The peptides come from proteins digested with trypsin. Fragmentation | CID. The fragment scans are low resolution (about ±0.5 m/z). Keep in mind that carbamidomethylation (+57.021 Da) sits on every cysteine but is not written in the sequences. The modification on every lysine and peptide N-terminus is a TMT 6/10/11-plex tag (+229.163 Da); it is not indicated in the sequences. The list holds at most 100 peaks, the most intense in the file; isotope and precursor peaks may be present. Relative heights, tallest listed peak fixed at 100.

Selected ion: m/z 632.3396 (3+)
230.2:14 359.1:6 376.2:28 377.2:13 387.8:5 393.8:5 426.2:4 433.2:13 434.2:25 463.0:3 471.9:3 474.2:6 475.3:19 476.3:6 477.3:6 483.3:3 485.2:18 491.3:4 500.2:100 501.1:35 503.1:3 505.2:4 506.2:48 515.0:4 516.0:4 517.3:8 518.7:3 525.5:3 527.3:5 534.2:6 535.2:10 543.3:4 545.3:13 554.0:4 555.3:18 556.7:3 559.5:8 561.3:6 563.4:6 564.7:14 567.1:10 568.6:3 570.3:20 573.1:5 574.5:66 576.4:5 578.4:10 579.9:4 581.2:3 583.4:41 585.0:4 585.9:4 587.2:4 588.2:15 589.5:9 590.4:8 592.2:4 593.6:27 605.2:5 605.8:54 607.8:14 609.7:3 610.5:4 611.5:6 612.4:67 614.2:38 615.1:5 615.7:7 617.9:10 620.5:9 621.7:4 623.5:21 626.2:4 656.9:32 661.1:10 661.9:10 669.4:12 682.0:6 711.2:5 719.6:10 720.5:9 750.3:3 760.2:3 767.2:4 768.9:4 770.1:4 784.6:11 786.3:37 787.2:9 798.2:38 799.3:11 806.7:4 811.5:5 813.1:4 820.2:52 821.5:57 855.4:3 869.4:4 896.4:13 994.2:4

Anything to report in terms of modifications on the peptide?
Yes - phosphorylation on S3.

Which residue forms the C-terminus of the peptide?
K, lysine.

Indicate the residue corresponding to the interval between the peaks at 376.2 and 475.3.
With a residue mass of 99.1, valine (V) matches the gap of 99.1.

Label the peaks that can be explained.
| m/z | ion |
|---|---|
| 376.2 | y1 |
| 475.3 | y2 |
| 476.3 | y2 13C |
| 485.2 | b3-H3PO4 |
| 500.2 | y7++ |
| 506.2 | b8-H3PO4++ |
| 564.7 | y8++ |
| 574.5 | y3 |
| 583.4 | b3 |
| 612.4 | b10-H3PO4++ |
| 656.9 | y10++ |
| 669.4 | b5-H3PO4 |
| 767.2 | b5 |
| 768.9 | y12++ |
| 786.3 | y5 |
| 787.2 | y5 13C |
| 855.4 | b7-H3PO4 |
| 896.4 | b6 |

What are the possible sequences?
1) EGS[Phospho]LAEGRPDVVK 99%

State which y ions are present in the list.
y1, y2, y3, y5, y7, y8, y10 and y12.

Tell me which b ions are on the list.
b3, b5 and b6.